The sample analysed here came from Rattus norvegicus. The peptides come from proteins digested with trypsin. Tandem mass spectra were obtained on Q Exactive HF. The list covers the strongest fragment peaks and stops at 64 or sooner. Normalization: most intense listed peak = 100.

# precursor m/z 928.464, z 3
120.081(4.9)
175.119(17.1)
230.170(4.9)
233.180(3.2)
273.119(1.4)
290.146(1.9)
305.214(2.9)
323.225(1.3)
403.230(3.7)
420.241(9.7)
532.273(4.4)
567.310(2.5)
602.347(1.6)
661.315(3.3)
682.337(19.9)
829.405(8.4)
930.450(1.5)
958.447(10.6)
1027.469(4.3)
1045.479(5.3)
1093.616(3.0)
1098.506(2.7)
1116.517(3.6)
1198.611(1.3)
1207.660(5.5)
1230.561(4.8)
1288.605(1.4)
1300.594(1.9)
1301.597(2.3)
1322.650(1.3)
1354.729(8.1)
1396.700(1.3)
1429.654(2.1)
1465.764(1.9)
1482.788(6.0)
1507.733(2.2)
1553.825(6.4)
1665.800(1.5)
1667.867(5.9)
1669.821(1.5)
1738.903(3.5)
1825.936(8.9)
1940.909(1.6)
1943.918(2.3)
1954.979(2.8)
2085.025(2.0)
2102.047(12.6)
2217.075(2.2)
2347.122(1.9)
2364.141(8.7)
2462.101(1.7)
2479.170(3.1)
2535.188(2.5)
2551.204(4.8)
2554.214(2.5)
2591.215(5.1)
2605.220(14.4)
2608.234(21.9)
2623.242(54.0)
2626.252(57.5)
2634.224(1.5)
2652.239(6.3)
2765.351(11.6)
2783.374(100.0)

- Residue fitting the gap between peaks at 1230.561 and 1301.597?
  The step is 71.036; alanine (A) has residue mass 71.037 and matches it.

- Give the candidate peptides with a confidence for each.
  [TMTpro]-DFDFESANAQFNK[TMTpro]EEIDR
Assignment confidence: 0.99

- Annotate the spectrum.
  m/z 175.119: y1 +R
m/z 290.146: y2 +D
m/z 403.230: y3 +I
m/z 532.273: y4 +E
m/z 661.315: y5 +E
m/z 1093.616: y6 +K[TMTpro]
m/z 1207.660: y7 +N
m/z 1354.729: y8 +F
m/z 1482.788: y9 +Q
m/z 1553.825: y10 +A
m/z 1667.867: y11 +N
m/z 1738.903: y12 +A
m/z 1825.936: y13 +S
m/z 1954.979: y14 +E
m/z 2102.047: y15 +F
m/z 2217.075: y16 +D
m/z 2364.141: y17 +F
m/z 420.241: b1 +[TMTpro]-D
m/z 567.310: b2 +F
m/z 682.337: b3 +D
m/z 829.405: b4 +F
m/z 958.447: b5 +E
m/z 1045.479: b6 +S
m/z 1116.517: b7 +A
m/z 1230.561: b8 +N
m/z 1301.597: b9 +A
m/z 1429.654: b10 +Q
m/z 273.119: y2-NH3
m/z 1465.764: y9-NH3
m/z 2085.025: y15-NH3
m/z 2347.122: y17-NH3
m/z 1027.469: b6-H2O
m/z 1098.506: b7-H2O
m/z 930.450: a5
m/z 2783.374: prec
m/z 120.081: immonium F
m/z 305.214: whole tag

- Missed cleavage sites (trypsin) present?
  The peptide has 1, after K13.

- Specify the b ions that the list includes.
  b1, b2, b3, b4, b5, b6, b7, b8, b9 and b10.

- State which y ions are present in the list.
  y1, y2, y3, y4, y5, y6, y7, y8, y9, y10, y11, y12, y13, y14, y15, y16 and y17.